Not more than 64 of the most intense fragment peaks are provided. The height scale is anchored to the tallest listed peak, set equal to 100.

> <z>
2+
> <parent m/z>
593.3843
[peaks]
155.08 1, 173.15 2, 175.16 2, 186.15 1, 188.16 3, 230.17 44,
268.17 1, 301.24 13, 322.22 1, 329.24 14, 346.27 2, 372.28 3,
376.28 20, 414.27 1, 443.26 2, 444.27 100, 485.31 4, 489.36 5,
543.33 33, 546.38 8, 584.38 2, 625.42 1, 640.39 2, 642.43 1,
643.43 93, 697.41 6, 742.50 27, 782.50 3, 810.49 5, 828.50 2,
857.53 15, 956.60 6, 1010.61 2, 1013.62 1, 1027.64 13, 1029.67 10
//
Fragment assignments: 376.28 (y1 +K[+229.1629]), 489.36 (y2 +L), 546.38 (y3 +G), 643.43 (y4 +P), 322.22 (y4 2+), 742.50 (y5 +V), 857.53 (y6 +D), 329.24 (b1 +[+229.1629]-V), 444.27 (b2 +D), 543.33 (b3 +V), 640.39 (b4 +P), 697.41 (b5 +G), 810.49 (b6 +L), 625.42 (y4-H2O), 301.24 (a1), 782.50 (a6), 584.38 (precursor-H2O 2+), 155.08 (int. PG), 268.17 (int. PGL), 230.17 (tag ion)
Sequence: [+229.1629]-VDVPGLK[+229.1629] [confident]
Precursor error: +0.5 ppm; Intensity explained: 88%; Cleavages seen: 6 of 6; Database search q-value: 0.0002; Protein: PTS system glucose-specific EIICBA component (ptsG, Q99X32); Residues: 461-467; Measured neutral mass: 1184.754 Da; Residues the ladder does not order: none

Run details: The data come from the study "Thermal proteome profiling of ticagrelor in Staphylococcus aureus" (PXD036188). The sample was taken from Staphylococcus aureus. Cells or lysate treated with ticagrelor doses, heated across a temperature range; soluble protein collected, processed by modified SP3, trypsin-digested, TMT-labelled, analysed by shotgun LC-MS/MS on a Q Exactive Orbitrap. Proteins were digested with trypsin. Source instrument: Q Exactive.